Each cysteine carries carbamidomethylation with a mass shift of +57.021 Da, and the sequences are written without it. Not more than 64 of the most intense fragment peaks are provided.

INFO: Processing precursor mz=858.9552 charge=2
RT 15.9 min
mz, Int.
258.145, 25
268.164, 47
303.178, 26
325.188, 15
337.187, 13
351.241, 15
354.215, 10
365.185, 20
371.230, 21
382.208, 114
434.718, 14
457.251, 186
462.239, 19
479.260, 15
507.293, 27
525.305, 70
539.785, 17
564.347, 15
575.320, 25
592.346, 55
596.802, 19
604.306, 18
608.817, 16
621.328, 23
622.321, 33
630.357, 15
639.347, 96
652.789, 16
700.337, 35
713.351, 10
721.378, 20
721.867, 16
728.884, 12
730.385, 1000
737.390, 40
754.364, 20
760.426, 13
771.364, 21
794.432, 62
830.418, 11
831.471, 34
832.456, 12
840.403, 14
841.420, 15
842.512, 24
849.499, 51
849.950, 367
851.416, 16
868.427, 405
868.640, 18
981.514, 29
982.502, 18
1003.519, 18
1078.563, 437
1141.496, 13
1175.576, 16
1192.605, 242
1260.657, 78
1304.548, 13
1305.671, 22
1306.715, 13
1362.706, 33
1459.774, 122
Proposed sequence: EKPGINPLPAGADGRPAG
P(correct): 99%
Calculated monoisotopic mass: 1715.8955 Da | Peptide ends: one end was not made by the enzyme
Ions assigned: b2 = 258.145; int. PGI = 268.164; int. INP = 325.188; b3-H2O = 337.187; int. PGIN = 382.208; y10++ = 434.718; y5 = 457.251; int. PGINP = 479.260; b5-H2O = 507.293; b5 = 525.305; y12++ = 539.785; int. PGINPL = 592.346; y13++ = 596.802; b6-H2O = 621.328; b6-NH3 = 622.321; b6 = 639.347; y8 = 700.337; y16-H2O++ = 721.378; y16-NH3++ = 721.867; b15-NH3++ = 728.884; y16++ = 730.385; b15++ = 737.390; y9 = 771.364; y17++ = 794.432; b8-H2O = 831.471; b8-NH3 = 832.456; parent-H2O++ = 849.950; y10 = 868.427; y11 = 981.514; y12 = 1078.563; y13-NH3 = 1175.576; y13 = 1192.605; b13 = 1260.657; y14 = 1305.671; y15 = 1362.706; y16 = 1459.774

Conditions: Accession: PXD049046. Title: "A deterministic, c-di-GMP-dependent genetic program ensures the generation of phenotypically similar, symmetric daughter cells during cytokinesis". Derived from Myxococcus xanthus. Experimental condition: material: cells; treatment: biotin 100 µM and cephalexin 35 µg/ml; time: 4 h; medium: 1% CTT liquid medium; extract: streptavidin enrichment of biotinylated proteins, on-bead tryptic digest. The protein sample was treated with trypsin for digestion. MS2 spectra: HCD, acquired on Orbitrap Exploris 480.